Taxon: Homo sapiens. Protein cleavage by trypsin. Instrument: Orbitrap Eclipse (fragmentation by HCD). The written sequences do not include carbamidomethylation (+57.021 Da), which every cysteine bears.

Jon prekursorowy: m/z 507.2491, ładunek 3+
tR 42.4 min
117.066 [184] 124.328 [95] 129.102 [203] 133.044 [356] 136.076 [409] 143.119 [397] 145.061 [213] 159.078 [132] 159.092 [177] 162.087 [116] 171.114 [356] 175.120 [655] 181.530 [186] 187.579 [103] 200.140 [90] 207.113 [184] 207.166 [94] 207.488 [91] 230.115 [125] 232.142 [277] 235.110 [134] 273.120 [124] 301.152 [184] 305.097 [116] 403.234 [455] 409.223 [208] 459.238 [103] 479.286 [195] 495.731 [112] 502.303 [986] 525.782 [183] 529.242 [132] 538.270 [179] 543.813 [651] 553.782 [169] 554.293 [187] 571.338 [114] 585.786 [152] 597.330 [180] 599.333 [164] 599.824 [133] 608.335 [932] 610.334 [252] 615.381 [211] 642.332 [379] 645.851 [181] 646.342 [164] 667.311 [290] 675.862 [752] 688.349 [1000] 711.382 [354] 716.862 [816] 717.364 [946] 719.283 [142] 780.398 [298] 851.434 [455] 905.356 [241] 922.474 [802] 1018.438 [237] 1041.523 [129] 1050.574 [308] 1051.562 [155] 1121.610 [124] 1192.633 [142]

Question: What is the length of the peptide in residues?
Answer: Number of residues: 12.

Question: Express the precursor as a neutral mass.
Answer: That works out to 1518.725 Da: (m/z − 1.00728) × 3.

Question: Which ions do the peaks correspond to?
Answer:
ion	m/z
a2	117.066
imm. C(cam)	133.044
b2	145.061
imm. W	159.092
y1	175.120
y2-NH3	273.120
b3	305.097
y3	403.234
y10+++	459.238
y7++	479.286
y4	502.303
y8++	543.813
y9-H2O++	599.333
y9-NH3++	599.824
y9++	608.335
y5	615.381
y10++	688.349
y11++	716.862
y11++ isotope	717.364
b6	719.283
b7	905.356
b8	1018.438

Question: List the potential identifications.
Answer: SGCEERWLVIDR 99%
Likely interfering peptide: VASAAAKAALEEFSR [z=3] - b2 171.114, y3 409.223, y4 538.270, y5 667.311, y6 780.398, y7 851.434, y8 922.474, y10 1121.610